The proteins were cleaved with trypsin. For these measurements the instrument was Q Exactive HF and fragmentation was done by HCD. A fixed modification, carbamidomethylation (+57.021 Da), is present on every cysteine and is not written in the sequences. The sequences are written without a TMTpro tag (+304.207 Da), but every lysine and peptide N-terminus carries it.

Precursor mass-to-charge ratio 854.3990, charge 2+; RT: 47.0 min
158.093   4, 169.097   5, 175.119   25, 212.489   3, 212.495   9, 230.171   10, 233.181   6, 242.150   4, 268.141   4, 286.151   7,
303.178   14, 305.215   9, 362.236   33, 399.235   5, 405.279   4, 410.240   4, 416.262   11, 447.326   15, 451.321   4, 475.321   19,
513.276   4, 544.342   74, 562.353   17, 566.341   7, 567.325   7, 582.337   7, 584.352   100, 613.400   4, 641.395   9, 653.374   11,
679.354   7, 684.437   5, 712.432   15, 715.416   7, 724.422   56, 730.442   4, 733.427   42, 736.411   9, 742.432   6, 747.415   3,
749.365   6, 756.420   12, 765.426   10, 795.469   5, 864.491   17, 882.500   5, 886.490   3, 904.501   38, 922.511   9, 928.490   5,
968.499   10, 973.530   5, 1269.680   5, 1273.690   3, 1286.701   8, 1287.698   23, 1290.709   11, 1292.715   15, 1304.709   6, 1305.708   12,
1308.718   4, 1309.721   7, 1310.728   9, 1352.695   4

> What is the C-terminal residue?
It is arginine (R).

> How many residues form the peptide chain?
The peptide has 12 residues.

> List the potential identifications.
GLS(ph)PAM(ox)S(ph)PALQR
Estimated confidence: 0.99

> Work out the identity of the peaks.
y1 +R (175.119), y2 +Q (303.178), y3 +L (416.262), y5 +PA (584.352), b1 +G (362.236), b2 +L (475.321), y1-NH3 (158.093), y2-NH3 (286.151), y3-NH3 (399.235), y5-NH3 (567.325), y6-H3PO4 (653.374), y9-H3PO4 (968.499), b3-H3PO4 (544.342), b4-H3PO4 (641.395), b5-H3PO4 (712.432), a2 (447.326), internal PA (169.097), internal LQ (242.150), internal PALQ (410.240), tag ion (305.215)

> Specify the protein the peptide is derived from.
Splicing factor ESS-2 homolog (Ess2, O70279), residues 392 to 403.

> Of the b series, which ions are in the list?
b1 and b2.

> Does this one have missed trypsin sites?
None were missed.

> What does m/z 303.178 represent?
m/z 303.178 = y2; the last 2 residues (QR), charge 1+.